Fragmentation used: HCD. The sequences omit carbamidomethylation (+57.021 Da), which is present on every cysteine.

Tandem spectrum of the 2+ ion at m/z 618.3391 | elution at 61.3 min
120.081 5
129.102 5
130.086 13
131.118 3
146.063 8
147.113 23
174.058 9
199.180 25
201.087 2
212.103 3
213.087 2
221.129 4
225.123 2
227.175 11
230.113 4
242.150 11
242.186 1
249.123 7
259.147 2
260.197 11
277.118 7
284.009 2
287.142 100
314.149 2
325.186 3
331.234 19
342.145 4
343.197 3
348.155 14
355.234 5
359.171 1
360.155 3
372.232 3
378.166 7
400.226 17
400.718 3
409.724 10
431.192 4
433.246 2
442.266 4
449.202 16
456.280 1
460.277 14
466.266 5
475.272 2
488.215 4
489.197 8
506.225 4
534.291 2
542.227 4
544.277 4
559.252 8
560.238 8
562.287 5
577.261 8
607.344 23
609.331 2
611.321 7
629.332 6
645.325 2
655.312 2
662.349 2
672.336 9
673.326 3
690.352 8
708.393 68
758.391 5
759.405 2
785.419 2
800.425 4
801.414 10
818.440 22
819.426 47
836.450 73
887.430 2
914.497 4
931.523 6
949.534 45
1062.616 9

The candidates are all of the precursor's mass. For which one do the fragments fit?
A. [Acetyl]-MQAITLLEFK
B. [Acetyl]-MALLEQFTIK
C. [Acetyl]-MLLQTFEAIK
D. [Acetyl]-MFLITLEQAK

[Acetyl]-MLLQTFEAIK, option C.

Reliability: 99%
Peaks accounted for: 147.113 y1; 260.197 y2; 331.234 y3; 460.277 y4; 607.344 y5; 708.393 y6; 836.450 y7; 949.534 y8; 475.272 y8++; 1062.616 y9; 174.058 b1; 287.142 b2; 400.226 b3; 629.332 b5; 129.102 y1-H2O; 130.086 y1-NH3; 242.186 y2-H2O; 442.266 y4-H2O; 818.440 y7-H2O; 819.426 y7-NH3; 409.724 y7-H2O++; 931.523 y8-H2O; 466.266 y8-H2O++; 611.321 b5-H2O; 758.391 b6-H2O; 887.430 b7-H2O; 146.063 a1; 259.147 a2; 372.232 a3; 609.331 p-H2O++; 199.180 int LL-CO; 201.087 int EA; 212.103 int QT-H2O; 221.129 int TF-CO; 227.175 int LL; 230.113 int QT; 242.150 int LQ; 249.123 int TF; 277.118 int FE; 325.186 int LQT-H2O; 343.197 int LQT; 348.155 int FEA; 355.234 int LLQ; 360.155 int TFE-H2O; 378.166 int TFE; 449.202 int TFEA; 456.280 int LLQT; 506.225 int QTFE; 120.081 imm F